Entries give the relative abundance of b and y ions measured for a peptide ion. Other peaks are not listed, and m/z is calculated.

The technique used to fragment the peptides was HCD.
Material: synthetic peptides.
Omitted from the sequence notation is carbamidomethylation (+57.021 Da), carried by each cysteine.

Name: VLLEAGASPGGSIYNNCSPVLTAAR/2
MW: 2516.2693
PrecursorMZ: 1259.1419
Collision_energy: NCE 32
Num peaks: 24
175.119 5 y1
213.160 21 b2
246.156 6 y2
317.193 20 y3
326.244 13 b3
418.241 27 y4
531.325 19 y5
583.345 4 b6
654.382 6 b7
727.446 36 y7
741.414 4 b8
814.478 17 y8
888.939 50 y17²⁺
932.455 10 y18²⁺
974.509 18 y9
1088.552 24 y10
1202.595 33 y11
1365.658 50 y12
1478.742 15 y13
1622.796 10 y15
1776.870 100 y17
1863.902 28 y18
1934.939 4 y19
1991.960 13 y20

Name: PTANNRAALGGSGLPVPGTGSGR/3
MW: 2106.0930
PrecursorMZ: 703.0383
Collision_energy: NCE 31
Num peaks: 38
175.119 4 y1
199.108 4 b2
270.145 2 b3
316.162 34 y7²⁺
363.188 1 b7²⁺
365.696 1 y8²⁺
376.194 3 y4
398.707 3 b8²⁺
414.222 8 y9²⁺
455.249 4 b9²⁺
477.242 3 y5
483.759 1 b10²⁺
512.270 3 b11²⁺
534.263 7 y6
555.786 5 b12²⁺
584.297 35 b13²⁺
631.316 93 y7
640.839 18 b14²⁺
654.332 2 b6
689.365 5 b15²⁺
725.369 3 b7
730.384 8 y8
738.900 4 b16²⁺
796.406 5 b8
827.437 100 y9
862.464 2 y19²⁺
909.490 5 b9
938.487 1 b21²⁺
940.521 2 y10
955.004 5 y21²⁺
966.512 1 b10
997.543 3 y11
1005.527 12 y22²⁺
1023.533 2 b11
1110.565 2 b12
1167.587 15 b13
1280.671 21 b14
1476.792 2 b16

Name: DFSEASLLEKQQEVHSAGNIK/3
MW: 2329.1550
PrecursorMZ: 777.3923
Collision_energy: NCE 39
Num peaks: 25
147.113 51 y1
216.134 4 y4²⁺
260.197 20 y2
263.103 100 b2
350.135 30 b3
363.698 9 y7²⁺
374.240 9 y3
431.261 30 y4
479.177 5 b4
502.298 33 y5
589.330 72 y6
605.812 6 y11²⁺
669.860 15 y12²⁺
726.389 72 y7
734.381 5 y13²⁺
790.923 7 y14²⁺
825.458 21 y8
847.465 5 y15²⁺
890.981 6 y16²⁺
926.500 5 y17²⁺
954.500 14 y9
1082.559 13 y10
1210.617 15 y11
1338.712 8 y12
1467.755 15 y13

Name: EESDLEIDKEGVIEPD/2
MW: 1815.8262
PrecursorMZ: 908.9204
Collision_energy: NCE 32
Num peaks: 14
134.045 10 y1
231.098 100 y2
259.092 4 b2
346.124 4 b3
461.151 3 b4
574.235 5 b5
703.278 8 b6
816.362 5 b7
1114.563 4 y10
1188.527 5 b10
1243.605 3 y11
1245.548 5 b11
1344.617 7 b12
1586.743 7 b14

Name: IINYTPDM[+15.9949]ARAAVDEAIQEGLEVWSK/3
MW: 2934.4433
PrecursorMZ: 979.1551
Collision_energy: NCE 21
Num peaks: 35
147.113 5 y1
227.175 34 b2
234.145 18 y2
341.218 37 b3
420.224 24 y3
504.282 22 b4
519.293 12 y4
538.275 8 y9²⁺
594.817 7 y10²⁺
605.329 31 b5
648.335 10 y5
667.332 4 b12²⁺
716.866 3 b13²⁺
761.419 5 y6
774.380 4 b14²⁺
818.441 27 y7
838.901 9 b15²⁺
874.420 30 b16²⁺
930.962 20 b17²⁺
947.483 24 y8
950.992 16 y17²⁺
994.991 19 b18²⁺
1059.512 18 b19²⁺
1060.028 21 y19²⁺
1075.542 34 y9
1144.565 7 b21²⁺
1166.068 100 y21²⁺
1188.626 11 y10
1209.086 8 b22²⁺
1216.592 42 y22²⁺
1258.620 10 b23²⁺
1259.663 12 y11
1298.123 22 y23²⁺
1351.660 6 b24²⁺
1355.145 59 y24²⁺

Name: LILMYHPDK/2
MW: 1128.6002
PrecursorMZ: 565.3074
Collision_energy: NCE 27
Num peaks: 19
147.113 2 y1
227.175 49 b2
262.140 1 y2
330.161 1 y5²⁺
340.259 11 b3
359.193 18 y3
386.215 1 b6²⁺
395.681 1 y6²⁺
452.223 26 y7²⁺
471.300 1 b4
496.251 7 y4
508.765 8 y8²⁺
634.363 1 b5
659.315 18 y5
771.422 3 b6
790.355 31 y6
903.439 100 y7
983.502 1 b8
1016.523 6 y8

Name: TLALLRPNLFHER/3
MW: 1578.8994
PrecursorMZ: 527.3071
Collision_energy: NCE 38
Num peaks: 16
175.119 39 y1
215.139 24 b2
286.176 4 b3
304.162 4 y2
441.220 7 y3
456.738 4 y7²⁺
534.789 4 y8²⁺
588.289 6 y4
591.331 13 y9²⁺
647.873 24 y10²⁺
683.391 100 y11²⁺
701.373 2 y5
739.933 8 y12²⁺
815.416 2 y6
879.541 1 b8
912.469 32 y7

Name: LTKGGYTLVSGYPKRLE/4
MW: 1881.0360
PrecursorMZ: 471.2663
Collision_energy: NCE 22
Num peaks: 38
148.060 1 y1
215.139 5 b2
261.145 1 y2
310.674 2 b6²⁺
317.175 1 y8³⁺
321.700 3 y5²⁺
343.234 1 b3
350.198 8 y9³⁺
361.198 8 b7²⁺
387.892 6 y10³⁺
403.232 1 y6²⁺
417.246 1 y3
417.740 5 b8²⁺
421.575 6 y11³⁺
431.743 7 y7²⁺
457.277 1 b5
467.274 25 b9²⁺
475.259 58 y8²⁺
510.790 1 b10²⁺
524.793 100 y9²⁺
539.301 1 b11²⁺
541.307 1 b15³⁺
545.341 1 y4
556.642 10 y15³⁺
581.335 38 y10²⁺
590.325 34 y16³⁺
620.340 7 b6
631.859 8 y11²⁺
642.393 4 y5
721.388 11 b7
741.901 1 y13²⁺
770.412 4 y14²⁺
805.457 1 y6
834.459 5 y15²⁺
834.472 5 b8
862.478 1 y7
949.510 1 y8
1048.579 1 y9

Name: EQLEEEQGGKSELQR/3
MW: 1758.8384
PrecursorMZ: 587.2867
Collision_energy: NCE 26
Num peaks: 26
175.119 1 y1
258.108 11 b2
303.178 1 y2
316.672 1 y5²⁺
371.193 2 b3
380.719 1 y6²⁺
409.230 2 y7²⁺
416.262 3 y3
437.741 11 y8²⁺
500.235 1 b4
501.770 9 y9²⁺
545.304 1 y4
566.291 26 y10²⁺
629.278 1 b5
630.813 74 y11²⁺
632.336 6 y5
695.334 96 y12²⁺
751.876 100 y13²⁺
758.320 1 b6
760.431 1 y6
815.905 1 y14²⁺
817.453 1 y7
874.474 3 y8
1002.533 1 y9
1131.575 1 y10
1260.618 1 y11

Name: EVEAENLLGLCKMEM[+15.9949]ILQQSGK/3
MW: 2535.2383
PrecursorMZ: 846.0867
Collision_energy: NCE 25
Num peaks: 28
147.113 3 y1
204.134 4 y2
229.118 25 b2
291.166 9 y3
358.161 11 b3
419.225 9 y4
429.198 5 b4
525.268 2 y9²⁺
547.283 12 y5
558.241 5 b5
654.836 9 y11²⁺
660.367 15 y6
672.284 2 b6
734.852 23 y12²⁺
773.452 8 y7
785.368 10 b7
791.393 17 y13²⁺
819.904 100 y14²⁺
876.446 69 y15²⁺
898.452 6 b8
920.487 6 y8
932.988 23 y16²⁺
990.010 35 y17²⁺
1049.530 7 y9
1054.531 31 y18²⁺
1090.050 35 y19²⁺
1154.571 49 y20²⁺
1180.570 3 y10

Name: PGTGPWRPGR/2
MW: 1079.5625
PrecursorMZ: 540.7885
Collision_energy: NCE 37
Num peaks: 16
155.081 100 b2
175.119 27 y1
232.140 2 y2
256.129 6 b3
313.151 3 b4
329.193 20 y3
384.717 4 y6²⁺
413.228 7 y7²⁺
425.222 3 b8²⁺
485.294 1 y4
492.262 9 y9²⁺
752.384 10 b7
768.426 2 y6
825.448 3 y7
906.458 5 b9
983.517 3 y9